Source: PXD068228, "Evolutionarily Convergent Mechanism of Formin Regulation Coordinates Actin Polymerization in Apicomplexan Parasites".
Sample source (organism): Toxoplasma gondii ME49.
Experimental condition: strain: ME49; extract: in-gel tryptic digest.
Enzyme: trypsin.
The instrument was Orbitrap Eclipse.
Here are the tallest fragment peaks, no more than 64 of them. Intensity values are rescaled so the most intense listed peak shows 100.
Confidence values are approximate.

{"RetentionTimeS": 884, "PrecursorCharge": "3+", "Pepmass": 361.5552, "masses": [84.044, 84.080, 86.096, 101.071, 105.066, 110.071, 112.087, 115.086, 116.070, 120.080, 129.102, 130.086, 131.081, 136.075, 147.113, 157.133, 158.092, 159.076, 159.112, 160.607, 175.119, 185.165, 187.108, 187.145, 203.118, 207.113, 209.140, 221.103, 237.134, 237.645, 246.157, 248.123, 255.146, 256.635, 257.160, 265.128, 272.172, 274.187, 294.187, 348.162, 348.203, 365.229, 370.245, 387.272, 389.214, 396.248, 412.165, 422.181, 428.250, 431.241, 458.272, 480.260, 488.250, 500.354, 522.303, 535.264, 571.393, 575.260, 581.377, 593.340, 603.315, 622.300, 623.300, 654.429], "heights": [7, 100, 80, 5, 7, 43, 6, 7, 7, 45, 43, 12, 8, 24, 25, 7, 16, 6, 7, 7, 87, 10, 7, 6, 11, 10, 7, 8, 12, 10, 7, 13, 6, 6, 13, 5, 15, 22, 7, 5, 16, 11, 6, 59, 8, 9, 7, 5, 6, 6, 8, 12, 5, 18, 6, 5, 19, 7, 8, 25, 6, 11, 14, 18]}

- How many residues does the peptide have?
  Peptide length = 9 residues.

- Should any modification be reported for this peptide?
  Yes - oxidation on M4.

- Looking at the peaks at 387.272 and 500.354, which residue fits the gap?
  Subtraction gives 113.082, which matches the residue mass of leucine or isoleucine (L/I) (113.084).

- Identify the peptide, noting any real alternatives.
  KVHM(ox)AIIVR (prob. 99%)

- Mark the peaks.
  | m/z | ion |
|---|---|
| 84.08 | Imm-K-NH3 |
| 86.10 | Imm-L/I |
| 110.07 | Imm-H |
| 112.09 | Imm-R-NH3 |
| 158.09 | y(1)-NH3 |
| 175.12 | y(1) |
| 209.14 | internal VH-CO |
| 237.13 | internal VH |
| 248.12 | b(4)-NH3²⁺ |
| 256.64 | b(4)²⁺ |
| 257.16 | y(2)-NH3 |
| 274.19 | y(2) |
| 348.20 | b(3)-NH3 |
| 365.23 | b(3) |
| 370.25 | y(3)-NH3 |
| 387.27 | y(3) |
| 396.25 | y(7)-CH4SO²⁺ |
| 428.25 | y(7)²⁺ |
| 500.35 | y(4) |
| 571.39 | y(5) |
| 654.43 | y(6)-CH4SO |

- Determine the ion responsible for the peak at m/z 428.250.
  The signal at m/z 428.250 corresponds to y(7)²⁺, namely the last 7 residues (HMAIIVR), charge 2+.

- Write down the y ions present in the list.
  y1, y2, y3, y4, y5 and y7.

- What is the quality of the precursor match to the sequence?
  m/z (calc) = 361.5549; error = +0.7 ppm.